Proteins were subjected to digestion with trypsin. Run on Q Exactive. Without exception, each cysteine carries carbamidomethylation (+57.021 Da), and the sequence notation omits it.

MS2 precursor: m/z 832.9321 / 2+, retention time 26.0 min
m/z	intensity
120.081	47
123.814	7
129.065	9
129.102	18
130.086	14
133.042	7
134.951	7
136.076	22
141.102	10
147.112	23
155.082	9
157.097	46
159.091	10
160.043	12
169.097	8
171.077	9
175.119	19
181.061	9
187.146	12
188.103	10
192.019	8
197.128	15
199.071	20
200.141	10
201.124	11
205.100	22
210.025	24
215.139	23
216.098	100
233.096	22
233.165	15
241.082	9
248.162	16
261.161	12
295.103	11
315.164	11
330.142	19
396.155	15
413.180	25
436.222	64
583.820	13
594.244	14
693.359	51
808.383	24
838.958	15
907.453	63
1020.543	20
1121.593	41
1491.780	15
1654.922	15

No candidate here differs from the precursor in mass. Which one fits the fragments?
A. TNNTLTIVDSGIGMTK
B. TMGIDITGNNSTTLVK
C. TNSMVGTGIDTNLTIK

The answer is TNNTLTIVDSGIGMTK, option A. Matched ions (b and y): 10 for A, 2 for B and 2 for C.

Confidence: 99%
Identified fragments:
ion	m/z
y(1)-H2O	129.102
y(1)-NH3	130.086
y(1)	147.112
TL-CO internal	187.146
a(2)	188.103
TL-H2O internal	197.128
b(2)-NH3	199.071
MT-CO internal	205.100
TL internal	215.139
b(2)	216.098
MT internal	233.096
y(2)	248.162
SGIG internal	315.164
b(3)	330.142
b(4)-H2O	413.180
y(4)	436.222
y(7)	693.359
y(8)	808.383
y(9)	907.453
y(10)	1020.543
y(11)	1121.593